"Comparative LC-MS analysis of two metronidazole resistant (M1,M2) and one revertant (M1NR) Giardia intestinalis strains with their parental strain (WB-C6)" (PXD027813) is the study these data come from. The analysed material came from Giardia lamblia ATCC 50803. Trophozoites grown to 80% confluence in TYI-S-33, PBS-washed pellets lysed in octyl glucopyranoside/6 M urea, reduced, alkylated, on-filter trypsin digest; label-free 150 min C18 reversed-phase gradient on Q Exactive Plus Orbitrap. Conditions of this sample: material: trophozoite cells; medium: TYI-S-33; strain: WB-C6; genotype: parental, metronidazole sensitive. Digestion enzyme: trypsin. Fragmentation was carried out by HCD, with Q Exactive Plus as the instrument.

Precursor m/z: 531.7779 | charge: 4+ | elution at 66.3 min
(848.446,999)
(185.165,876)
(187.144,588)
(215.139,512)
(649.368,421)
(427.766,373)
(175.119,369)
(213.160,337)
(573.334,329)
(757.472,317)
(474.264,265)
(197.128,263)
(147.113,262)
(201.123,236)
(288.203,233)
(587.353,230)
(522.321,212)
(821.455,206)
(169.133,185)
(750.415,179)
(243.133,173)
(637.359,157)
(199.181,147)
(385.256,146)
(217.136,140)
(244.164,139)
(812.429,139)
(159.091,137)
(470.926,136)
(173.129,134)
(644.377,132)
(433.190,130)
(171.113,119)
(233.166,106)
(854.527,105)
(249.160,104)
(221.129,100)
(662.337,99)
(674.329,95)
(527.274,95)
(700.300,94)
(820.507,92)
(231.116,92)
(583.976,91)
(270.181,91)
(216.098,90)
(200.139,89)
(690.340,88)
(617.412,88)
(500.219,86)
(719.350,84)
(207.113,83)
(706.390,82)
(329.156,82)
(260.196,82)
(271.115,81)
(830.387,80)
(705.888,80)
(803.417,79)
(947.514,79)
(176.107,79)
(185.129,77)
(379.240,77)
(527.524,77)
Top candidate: QDLEEVHGAGSFPPFKPLR
Est. probability: 0.90
Mods: none
Calculated monoisotopic mass: 2123.0800 Da
Precursor error: +1.2 ppm
Share of listed intensity explained: 20%
Bond coverage: 7 of 18
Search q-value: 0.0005
From protein: Alanine--tRNA ligase (GL50803_0096460, A8BWP7)
Residues: 419-437
Species: Giardia intestinalis
Order not shown by the fragments: Q1-V6, G8-F12, P14-K16
Ion assignments: 175.119 -> y1, 288.203 -> y2, 385.256 -> y3, 757.472 -> y6, 379.240 -> y6^2, 854.527 -> y7, 427.766 -> y7^2, 637.359 -> y12^2, 705.888 -> y13^2, 470.926 -> y13^3, 216.098 -> a2, 527.274 -> precursor-18^4, 527.524 -> precursor-17^4, 706.390 -> y13^2 isotope